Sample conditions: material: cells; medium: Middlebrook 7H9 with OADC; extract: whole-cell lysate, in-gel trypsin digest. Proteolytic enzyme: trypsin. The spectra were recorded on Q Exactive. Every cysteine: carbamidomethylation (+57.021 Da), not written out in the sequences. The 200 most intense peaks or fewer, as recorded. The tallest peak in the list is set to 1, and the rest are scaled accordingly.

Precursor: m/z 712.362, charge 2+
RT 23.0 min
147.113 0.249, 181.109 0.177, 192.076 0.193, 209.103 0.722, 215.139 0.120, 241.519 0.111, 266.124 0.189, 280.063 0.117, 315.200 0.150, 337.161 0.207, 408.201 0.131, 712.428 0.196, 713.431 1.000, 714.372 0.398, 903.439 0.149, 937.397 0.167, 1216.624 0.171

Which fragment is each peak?
147.11 is y1 | 181.11 is a2 | 209.10 is b2 | 266.12 is b3 | 337.16 is b4 | 408.20 is b5 | 714.37 is y7-NH3 | 903.44 is y9 | 937.40 is b10

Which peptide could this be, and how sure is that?
AHGAALGDDEVAAVK (confidence 99%)

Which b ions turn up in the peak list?
b2, b3, b4, b5 and b10.